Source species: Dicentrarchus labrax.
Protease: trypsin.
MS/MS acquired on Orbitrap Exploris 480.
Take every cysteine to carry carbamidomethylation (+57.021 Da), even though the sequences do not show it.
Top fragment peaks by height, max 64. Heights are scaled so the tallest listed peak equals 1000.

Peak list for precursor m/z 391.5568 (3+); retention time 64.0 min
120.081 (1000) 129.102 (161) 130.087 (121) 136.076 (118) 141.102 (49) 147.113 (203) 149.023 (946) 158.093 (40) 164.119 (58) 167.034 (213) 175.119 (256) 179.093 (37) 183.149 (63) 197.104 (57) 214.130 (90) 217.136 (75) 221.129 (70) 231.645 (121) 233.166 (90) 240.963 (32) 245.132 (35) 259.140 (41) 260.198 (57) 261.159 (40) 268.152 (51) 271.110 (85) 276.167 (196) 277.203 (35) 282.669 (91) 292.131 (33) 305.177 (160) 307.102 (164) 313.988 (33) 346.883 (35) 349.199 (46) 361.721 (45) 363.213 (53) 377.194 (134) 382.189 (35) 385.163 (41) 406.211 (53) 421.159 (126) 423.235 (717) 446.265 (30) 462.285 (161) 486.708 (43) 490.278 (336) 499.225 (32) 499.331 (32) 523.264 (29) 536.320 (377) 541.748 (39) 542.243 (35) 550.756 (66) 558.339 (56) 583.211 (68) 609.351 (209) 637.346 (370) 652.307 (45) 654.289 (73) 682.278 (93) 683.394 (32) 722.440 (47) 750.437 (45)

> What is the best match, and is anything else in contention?
- GRYLFLFTR	0.99

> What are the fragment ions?
imm. F = 120.081, imm. Y = 136.076, y1-NH3 = 158.093, y1 = 175.119, b2-NH3 = 197.104, b2 = 214.130, int. LF-CO = 233.166, y2-NH3 = 259.140, int. LF = 261.159, y2 = 276.167, a3 = 349.199, b3 = 377.194, y3-NH3 = 406.211, y3 = 423.235, a4 = 462.285, b4 = 490.278, y4 = 536.320, a5 = 609.351, b5 = 637.346, y5 = 683.394, a6 = 722.440, b6 = 750.437

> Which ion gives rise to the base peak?
m/z: 120.081 | Ion: imm. F | Description: the immonium ion of phenylalanine